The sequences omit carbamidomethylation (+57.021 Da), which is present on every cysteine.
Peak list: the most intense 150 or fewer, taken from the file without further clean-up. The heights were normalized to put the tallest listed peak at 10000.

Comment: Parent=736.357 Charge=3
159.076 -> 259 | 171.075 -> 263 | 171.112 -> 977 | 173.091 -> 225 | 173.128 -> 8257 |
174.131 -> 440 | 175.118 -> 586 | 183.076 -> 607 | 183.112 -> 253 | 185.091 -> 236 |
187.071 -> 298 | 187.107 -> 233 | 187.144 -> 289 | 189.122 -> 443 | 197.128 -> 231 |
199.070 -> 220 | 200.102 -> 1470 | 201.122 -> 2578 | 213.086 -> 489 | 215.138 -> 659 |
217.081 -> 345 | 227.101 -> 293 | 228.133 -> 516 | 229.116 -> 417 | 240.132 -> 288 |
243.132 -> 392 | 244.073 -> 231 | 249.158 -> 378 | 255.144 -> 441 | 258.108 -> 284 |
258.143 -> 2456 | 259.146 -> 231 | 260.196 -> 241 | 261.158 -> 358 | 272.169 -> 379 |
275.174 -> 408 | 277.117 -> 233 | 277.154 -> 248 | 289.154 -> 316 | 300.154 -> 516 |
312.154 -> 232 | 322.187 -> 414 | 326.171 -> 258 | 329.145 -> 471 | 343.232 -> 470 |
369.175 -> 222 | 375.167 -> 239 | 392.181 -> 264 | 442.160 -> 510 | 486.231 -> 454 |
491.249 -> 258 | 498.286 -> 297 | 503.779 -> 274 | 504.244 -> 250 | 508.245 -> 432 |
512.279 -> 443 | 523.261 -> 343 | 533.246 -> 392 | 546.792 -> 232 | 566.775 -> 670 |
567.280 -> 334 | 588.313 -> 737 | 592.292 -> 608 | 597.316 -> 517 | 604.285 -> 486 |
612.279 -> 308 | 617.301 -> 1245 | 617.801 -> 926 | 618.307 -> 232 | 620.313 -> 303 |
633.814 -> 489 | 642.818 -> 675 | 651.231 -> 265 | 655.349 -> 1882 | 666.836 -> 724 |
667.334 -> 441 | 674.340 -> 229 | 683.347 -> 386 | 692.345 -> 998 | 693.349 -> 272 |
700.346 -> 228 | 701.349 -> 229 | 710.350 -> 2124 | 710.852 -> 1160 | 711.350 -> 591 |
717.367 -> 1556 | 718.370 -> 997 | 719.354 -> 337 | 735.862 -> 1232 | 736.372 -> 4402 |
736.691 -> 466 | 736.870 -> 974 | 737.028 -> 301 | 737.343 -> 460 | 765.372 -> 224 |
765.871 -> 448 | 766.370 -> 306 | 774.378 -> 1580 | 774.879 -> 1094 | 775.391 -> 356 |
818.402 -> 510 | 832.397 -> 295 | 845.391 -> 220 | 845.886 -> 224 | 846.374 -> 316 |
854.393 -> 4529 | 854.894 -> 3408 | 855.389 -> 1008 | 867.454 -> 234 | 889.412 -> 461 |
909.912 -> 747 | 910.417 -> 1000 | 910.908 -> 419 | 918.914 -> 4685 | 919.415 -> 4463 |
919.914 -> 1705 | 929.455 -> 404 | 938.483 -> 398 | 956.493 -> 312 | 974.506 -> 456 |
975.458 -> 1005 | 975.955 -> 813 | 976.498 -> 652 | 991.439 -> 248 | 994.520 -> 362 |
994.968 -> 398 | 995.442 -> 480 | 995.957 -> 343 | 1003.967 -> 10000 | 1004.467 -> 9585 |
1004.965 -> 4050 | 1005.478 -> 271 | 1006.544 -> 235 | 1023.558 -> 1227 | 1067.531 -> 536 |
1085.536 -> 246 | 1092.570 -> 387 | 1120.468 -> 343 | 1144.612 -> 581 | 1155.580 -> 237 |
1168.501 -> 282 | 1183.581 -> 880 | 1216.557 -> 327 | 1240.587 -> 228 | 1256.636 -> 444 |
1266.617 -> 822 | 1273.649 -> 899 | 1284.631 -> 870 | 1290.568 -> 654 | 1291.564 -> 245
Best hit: SIGLECQSVTSRGDLATCPR, 99%
Modifications: only the fixed ones
Formula: C88H151N29O33S2
Calculated monoisotopic mass: 2206.0471 Da
Intensity explained: 65%
Bonds covered: 17 of 19
From protein: Resistin (RETN, Q9HD89)
Location: 46-65
Precursor neutral mass: 2206.049 Da
Peptide ends: one end was not made by the enzyme
Order not fixed by the main ion series: S1-I2, T17-C18
Fragment annotation:
175.118 y1
272.169 y2
533.246 y4
604.285 y5
717.367 y6
832.397 y7
889.412 y8
523.261 y9²⁺
566.775 y10²⁺
617.301 y11²⁺
666.836 y12²⁺
710.350 y13²⁺
774.378 y14²⁺
854.393 y15²⁺
918.914 y16²⁺
975.458 y17²⁺
1003.967 y18²⁺
201.122 b2
258.143 b3
255.144 y2-NH3
700.346 y6-NH3
1216.557 y11-NH3
701.349 y13-H2O²⁺
765.372 y14-H2O²⁺
765.871 y14-NH3²⁺
845.391 y15-H2O²⁺
909.912 y16-H2O²⁺
994.968 y18-H2O²⁺
183.112 b2-H2O
240.132 b3-H2O
173.128 a2
171.112 int. IG
173.091 int. AT
187.107 int. SV
215.138 int. LE-CO
229.116 int. DL
243.132 int. LE
300.154 int. GLE
174.131 a2 13C
259.146 b3 13C
567.280 y10²⁺ 13C
617.801 y11²⁺ 13C
618.307 y11²⁺ 13C2
667.334 y12²⁺ 13C
710.852 y13²⁺ 13C
711.350 y13²⁺ 13C2
718.370 y6 13C
766.370 y14-NH3²⁺ 13C
774.879 y14²⁺ 13C
845.886 y15-H2O²⁺ 13C
854.894 y15²⁺ 13C
855.389 y15²⁺ 13C2
910.417 y16-H2O²⁺ 13C
919.415 y16²⁺ 13C
919.914 y16²⁺ 13C2
975.955 y17²⁺ 13C
1004.467 y18²⁺ 13C
1004.965 y18²⁺ 13C2

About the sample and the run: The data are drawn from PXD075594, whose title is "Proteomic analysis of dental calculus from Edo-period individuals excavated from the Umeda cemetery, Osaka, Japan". The analysed material came from Homo sapiens. Sample details: material: dental calculus (archaeological). The digest was prepared with trypsin. Precursors were fragmented using HCD; instrument: Q Exactive Plus.